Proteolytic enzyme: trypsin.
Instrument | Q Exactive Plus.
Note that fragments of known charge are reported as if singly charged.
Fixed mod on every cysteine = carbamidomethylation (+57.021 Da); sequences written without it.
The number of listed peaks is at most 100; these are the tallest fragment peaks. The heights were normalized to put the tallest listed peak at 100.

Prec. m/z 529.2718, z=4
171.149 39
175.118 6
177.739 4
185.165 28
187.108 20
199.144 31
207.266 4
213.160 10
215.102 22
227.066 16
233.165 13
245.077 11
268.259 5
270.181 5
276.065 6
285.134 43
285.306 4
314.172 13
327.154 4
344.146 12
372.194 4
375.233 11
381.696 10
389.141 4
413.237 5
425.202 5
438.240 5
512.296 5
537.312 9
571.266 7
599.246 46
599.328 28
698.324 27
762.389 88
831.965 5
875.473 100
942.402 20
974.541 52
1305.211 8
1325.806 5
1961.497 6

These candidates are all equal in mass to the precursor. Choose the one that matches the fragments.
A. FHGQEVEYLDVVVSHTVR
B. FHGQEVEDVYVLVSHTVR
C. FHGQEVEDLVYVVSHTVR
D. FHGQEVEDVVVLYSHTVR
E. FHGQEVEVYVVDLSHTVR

Chosen: D (FHGQEVEDVVVLYSHTVR). Per candidate, the matched b and y ions number 7 for A, 9 for B, 8 for C, 14 for D and 7 for E.

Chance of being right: 99%
Labelled peaks:
875.473 y7
762.389 y6
974.541 y8
599.246 b5
285.134 b2
171.149 int(VV-CO)
199.144 int(VV)
185.165 int(VL-CO)
599.328 y5
698.324 b6
215.102 int(DV)
942.402 b8
187.108 int(DV-CO)
227.066 int(ED-H2O)
314.172 int(DVV)
344.146 int(VED)
245.077 int(ED)
375.233 y3
381.696 y6²⁺
213.160 int(VL)
537.312 y9²⁺
571.266 a5
175.118 y1
512.296 y4
438.240 y7²⁺
413.237 int(DVVV)